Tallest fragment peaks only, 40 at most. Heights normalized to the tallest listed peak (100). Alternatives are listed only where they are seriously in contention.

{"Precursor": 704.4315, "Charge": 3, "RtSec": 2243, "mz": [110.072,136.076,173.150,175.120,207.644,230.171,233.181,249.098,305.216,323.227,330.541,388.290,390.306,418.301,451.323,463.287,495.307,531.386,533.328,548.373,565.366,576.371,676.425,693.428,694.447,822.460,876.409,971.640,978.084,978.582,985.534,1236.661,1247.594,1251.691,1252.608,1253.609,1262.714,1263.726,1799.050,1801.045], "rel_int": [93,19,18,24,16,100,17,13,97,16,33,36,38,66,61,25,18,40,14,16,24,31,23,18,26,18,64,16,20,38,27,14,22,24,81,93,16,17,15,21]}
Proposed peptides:
* [TMTpro]-ILYK[TMTpro]YEQNK[TMTpro] [99%]
Mods: a TMTpro tag on the N-terminus, a TMTpro tag on K4 and a TMTpro tag on K9
Molecular formula: C80[13C]21H162N16[15N]6O25
Calculated mass: 2110.2608 Da
Precursor mass error: +5.6 ppm
Matched intensity: 30%
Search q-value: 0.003
Measured neutral mass: 2110.273 Da
Peak labels: 136.08 (Imm-Y), 305.22 (cleaved tag), 390.31 (a1), 418.30 (b1), 451.32 (y1), 531.39 (b2), 565.37 (y2), 693.43 (y3), 694.45 (b3), 985.53 (y5)

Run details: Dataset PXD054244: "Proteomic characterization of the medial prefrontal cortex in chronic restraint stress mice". The sample was taken from Mus musculus. Sample details: material: medial prefrontal cortex. Enzyme: trypsin. The data come from Orbitrap Fusion Lumos.